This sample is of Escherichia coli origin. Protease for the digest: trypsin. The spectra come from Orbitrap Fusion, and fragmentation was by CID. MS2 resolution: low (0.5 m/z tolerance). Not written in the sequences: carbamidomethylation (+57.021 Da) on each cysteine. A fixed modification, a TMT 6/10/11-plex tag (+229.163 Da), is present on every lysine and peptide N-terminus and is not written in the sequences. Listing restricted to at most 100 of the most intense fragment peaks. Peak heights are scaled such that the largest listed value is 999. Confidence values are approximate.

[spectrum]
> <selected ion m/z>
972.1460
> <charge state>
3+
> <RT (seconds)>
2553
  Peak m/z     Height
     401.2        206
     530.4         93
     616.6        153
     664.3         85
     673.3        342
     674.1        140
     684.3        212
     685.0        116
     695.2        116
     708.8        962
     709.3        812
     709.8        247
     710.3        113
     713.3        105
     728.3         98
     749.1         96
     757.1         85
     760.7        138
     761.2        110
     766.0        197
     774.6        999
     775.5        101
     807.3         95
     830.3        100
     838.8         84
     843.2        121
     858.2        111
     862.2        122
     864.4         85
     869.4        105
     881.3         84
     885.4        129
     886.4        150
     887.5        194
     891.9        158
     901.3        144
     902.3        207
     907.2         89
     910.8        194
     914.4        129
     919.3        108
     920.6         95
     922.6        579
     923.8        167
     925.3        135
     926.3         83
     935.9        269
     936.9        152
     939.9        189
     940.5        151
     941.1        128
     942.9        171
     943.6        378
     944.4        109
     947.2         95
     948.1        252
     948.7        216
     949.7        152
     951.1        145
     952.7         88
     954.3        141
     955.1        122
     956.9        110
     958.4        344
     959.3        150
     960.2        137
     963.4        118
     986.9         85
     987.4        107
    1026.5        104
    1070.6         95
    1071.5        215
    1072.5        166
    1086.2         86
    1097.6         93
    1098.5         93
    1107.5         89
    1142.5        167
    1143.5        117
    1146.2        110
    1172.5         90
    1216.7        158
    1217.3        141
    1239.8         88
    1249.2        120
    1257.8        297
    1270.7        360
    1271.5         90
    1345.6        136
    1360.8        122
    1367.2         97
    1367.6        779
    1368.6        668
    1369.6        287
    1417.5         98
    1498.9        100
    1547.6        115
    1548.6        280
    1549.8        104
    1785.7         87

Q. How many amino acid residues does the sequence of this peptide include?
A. Residues: 26.

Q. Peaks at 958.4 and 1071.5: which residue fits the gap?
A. A gap of 113.1 fits leucine or isoleucine (L/I), residue mass 113.1.

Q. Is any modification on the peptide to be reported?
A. No modifications to list.

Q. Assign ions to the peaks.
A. 401.2 -> y3, 830.3 -> y7, 901.3 -> y8, 958.4 -> y9, 1071.5 -> y10, 1270.7 -> y12, 1367.6 -> y13, 1498.9 -> y14, 943.6 -> y18²⁺, 986.9 -> y19²⁺, 885.4 -> b6, 1345.6 -> b11, 673.3 -> b11²⁺, 708.8 -> b12²⁺, 1547.6 -> b13, 774.6 -> b13²⁺, 922.6 -> b16²⁺, 684.3 -> y13²⁺ or y6-H2O, 1257.8 -> b23²⁺ or y24²⁺, 959.3 -> y9 iso1, 1072.5 -> y10 iso1, 1368.6 -> y13 iso1

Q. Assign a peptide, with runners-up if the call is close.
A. LGSFNHGSMANAMPQALGAQATEPER
Estimated confidence: secure

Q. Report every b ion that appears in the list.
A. b6, b11, b12, b13 and b16.

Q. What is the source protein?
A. Pyruvate dehydrogenase [ubiquinone] (poxB, P07003), residues 400 to 425.

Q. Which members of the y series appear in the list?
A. y3, y7, y8, y9, y10, y12, y13, y14, y18 and y19.

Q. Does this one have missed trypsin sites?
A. No site was missed.